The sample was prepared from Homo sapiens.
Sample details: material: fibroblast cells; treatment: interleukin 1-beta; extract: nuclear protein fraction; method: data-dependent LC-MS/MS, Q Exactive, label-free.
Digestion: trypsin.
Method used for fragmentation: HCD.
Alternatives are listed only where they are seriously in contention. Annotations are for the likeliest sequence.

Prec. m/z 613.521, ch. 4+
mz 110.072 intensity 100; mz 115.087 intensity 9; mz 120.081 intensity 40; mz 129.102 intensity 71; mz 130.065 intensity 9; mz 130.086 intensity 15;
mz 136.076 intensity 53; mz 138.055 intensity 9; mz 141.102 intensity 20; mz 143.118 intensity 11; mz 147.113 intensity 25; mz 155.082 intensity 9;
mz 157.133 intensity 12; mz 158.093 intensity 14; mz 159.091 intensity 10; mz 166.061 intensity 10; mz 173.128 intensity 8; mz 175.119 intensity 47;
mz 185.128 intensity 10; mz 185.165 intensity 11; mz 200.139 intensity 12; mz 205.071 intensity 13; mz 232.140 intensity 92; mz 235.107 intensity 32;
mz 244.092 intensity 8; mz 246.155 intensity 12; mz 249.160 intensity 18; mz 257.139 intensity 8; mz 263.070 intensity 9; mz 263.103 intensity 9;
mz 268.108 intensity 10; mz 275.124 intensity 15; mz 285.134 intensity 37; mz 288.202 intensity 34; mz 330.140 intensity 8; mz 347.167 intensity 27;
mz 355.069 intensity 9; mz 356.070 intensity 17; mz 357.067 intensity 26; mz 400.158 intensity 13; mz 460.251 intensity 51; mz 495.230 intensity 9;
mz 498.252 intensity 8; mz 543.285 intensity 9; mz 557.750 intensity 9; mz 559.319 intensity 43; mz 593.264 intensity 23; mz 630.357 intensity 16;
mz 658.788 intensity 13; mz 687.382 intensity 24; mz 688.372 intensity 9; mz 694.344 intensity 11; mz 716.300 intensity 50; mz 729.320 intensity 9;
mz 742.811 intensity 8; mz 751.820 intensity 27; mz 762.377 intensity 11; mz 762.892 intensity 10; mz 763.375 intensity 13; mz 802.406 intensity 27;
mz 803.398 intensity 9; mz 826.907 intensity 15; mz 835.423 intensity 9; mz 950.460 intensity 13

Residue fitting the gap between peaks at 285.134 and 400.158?
Between the peaks lies a gap of 115.024, matching aspartate (D), for which the residue mass is 115.027.

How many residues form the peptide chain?
Number of residues: 22.

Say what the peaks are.
110.072 imm H, 120.081 imm F, 158.093 y1-NH3, 175.119 y1, 232.140 y2, 244.092 internal-DGA, 257.139 a2, 263.070 internal-M[Oxidation]D, 285.134 b2, 330.140 y3-NH3, 347.167 y3, 400.158 b3, 460.251 y4, 557.750 b9 2+, 559.319 y5, 593.264 b10 2+, 630.357 y6, 658.788 b11 2+, 687.382 y7, 716.300 b12 2+, 742.811 b13-H2O 2+, 751.820 b13 2+, 802.406 y8

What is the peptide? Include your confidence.
FHDKRDAEDAMDAM[Oxidation]DGAVLDGR (very strong)

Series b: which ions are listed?
b2, b3, b9, b10, b11, b12 and b13.

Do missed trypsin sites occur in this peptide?
The chain stayed uncut after K4 and R5, which makes 2.

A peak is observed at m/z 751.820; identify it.
The signal at m/z 751.820 corresponds to b13 2+, namely the first 13 residues (FHDKRDAEDAMDA), charge 2+.